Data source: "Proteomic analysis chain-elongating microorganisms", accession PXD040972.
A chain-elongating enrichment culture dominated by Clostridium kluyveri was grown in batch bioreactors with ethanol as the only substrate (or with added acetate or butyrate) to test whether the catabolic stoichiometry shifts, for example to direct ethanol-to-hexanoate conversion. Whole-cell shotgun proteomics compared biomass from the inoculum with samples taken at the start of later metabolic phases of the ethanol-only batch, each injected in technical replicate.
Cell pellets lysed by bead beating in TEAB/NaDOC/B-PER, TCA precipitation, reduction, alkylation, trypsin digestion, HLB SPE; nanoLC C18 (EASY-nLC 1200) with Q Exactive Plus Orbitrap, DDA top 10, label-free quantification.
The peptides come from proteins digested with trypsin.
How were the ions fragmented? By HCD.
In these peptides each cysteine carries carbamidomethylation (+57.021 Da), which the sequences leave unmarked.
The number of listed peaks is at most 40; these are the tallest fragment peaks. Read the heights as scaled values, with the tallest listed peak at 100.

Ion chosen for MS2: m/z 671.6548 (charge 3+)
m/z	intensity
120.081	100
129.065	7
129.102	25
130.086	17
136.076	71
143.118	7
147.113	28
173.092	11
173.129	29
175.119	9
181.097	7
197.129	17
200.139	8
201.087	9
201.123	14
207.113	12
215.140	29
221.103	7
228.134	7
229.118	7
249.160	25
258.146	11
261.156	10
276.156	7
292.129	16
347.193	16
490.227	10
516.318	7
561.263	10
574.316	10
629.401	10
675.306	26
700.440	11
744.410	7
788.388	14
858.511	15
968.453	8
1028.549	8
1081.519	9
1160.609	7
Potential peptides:
* TVYQAEALDSFLNANDNK, highly likely
Modifications: none
Formula: C87H133N23O32
Mass error: -3.0 ppm
Matched intensity: 63%
Cleavages seen: 7 of 17
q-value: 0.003
Observed mass: 2011.943 Da
Order not shown by the fragments: T1-V2, Y3-F11, N15-D16
Explained peaks: 120.081 imm F; 129.102 y1-H2O; 130.086 y1-NH3; 136.076 imm Y; 147.113 y1; 173.092 internal AE-CO; 173.129 a2; 200.139 internal LN-CO; 201.087 internal AE; 201.123 b2; 228.134 internal LN; 229.118 internal LD; 261.156 y2; 292.129 internal YQ; 490.227 y4; 561.263 y5; 675.306 y6; 788.388 y7